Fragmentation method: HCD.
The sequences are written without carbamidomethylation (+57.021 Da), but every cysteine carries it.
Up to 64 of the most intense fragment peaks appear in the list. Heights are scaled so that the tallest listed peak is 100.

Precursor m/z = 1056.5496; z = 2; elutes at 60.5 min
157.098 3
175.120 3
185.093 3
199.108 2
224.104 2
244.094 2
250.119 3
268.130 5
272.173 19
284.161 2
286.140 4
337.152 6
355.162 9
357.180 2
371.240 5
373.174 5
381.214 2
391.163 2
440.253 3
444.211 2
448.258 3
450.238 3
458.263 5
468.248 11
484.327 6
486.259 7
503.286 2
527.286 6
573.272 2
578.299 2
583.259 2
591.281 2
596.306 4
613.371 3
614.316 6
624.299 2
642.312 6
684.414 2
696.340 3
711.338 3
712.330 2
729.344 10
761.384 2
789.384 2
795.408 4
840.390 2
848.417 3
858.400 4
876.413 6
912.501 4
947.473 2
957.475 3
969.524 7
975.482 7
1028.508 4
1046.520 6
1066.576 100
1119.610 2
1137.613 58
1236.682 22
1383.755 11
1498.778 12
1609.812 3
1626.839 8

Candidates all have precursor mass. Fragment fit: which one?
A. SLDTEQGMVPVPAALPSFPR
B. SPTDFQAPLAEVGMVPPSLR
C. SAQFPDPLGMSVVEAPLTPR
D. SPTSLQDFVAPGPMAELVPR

SPTSLQDFVAPGPMAELVPR, labeled D. Matched ions (b and y): 2 for A, 5 for B, 2 for C and 22 for D.

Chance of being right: 99%
Identified fragments: y1 (175.120) | y2 (272.173) | y3 (371.240) | y4 (484.327) | y5 (613.371) | y8 (912.501) | y9 (969.524) | y10 (1066.576) | y11 (1137.613) | y12 (1236.682) | y13 (1383.755) | y14 (1498.778) | y15 (1626.839) | b2 (185.093) | b3 (286.140) | b4 (373.174) | b5 (486.259) | b6 (614.316) | b7 (729.344) | b8 (876.413) | b9 (975.482) | b10 (1046.520) | y11-H2O (1119.610) | y15-NH3 (1609.812) | b3-H2O (268.130) | b4-H2O (355.162) | b5-H2O (468.248) | b6-H2O (596.306) | b7-H2O (711.338) | b8-H2O (858.400) | b9-H2O (957.475) | b10-H2O (1028.508) | a2 (157.098) | a5 (458.263) | a8 (848.417) | PT internal (199.108) | QD internal (244.094) | LQD internal (357.180) | QDF internal (391.163) | SLQD internal (444.211) | PTSLQ internal (527.286) | PGPMAE internal (583.259) | PTSLQD internal (642.312)